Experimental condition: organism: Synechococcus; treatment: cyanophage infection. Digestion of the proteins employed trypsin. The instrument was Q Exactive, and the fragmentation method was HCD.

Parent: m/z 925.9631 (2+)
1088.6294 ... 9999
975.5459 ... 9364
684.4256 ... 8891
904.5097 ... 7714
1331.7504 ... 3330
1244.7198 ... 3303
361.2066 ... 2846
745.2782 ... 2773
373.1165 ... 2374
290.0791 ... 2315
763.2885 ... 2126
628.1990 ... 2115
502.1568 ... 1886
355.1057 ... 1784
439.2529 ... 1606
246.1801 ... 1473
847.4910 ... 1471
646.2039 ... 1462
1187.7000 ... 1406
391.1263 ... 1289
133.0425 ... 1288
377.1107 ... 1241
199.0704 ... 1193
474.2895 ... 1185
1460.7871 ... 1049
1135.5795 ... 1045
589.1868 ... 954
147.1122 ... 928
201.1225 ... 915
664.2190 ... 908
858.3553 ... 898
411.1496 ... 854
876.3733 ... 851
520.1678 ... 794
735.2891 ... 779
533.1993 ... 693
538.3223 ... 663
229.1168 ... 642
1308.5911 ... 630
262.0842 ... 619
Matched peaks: {"1088.6294": "y10", "975.5459": "y9", "684.4256": "y6", "904.5097": "y8", "1331.7504": "y13", "1244.7198": "y12", "361.2066": "y3", "745.2782": "b7-H2O", "373.1165": "b3-H2O", "290.0791": "int. C(cam)E", "763.2885": "b7", "502.1568": "b4-H2O", "439.2529": "int. PLID", "246.1801": "y2", "847.4910": "y7", "1187.7000": "y11", "391.1263": "b3", "133.0425": "Imm-C(cam)", "377.1107": "int. C(cam)ES", "474.2895": "y4", "1460.7871": "y14", "589.1868": "b5-H2O", "147.1122": "y1", "201.1225": "int. ID-CO", "664.2190": "b6", "858.3553": "b8-H2O", "876.3733": "b8", "520.1678": "b4", "735.2891": "a7", "538.3223": "int. PLIDV", "229.1168": "int. ID", "262.0842": "int. TC(cam)"}
Best candidate: ETC(cam)ESGVIAGYPLIDVK, weak; else ETC(cam)ESGVLAGYPLIDVK, weak
Measured neutral mass: 1849.912 Da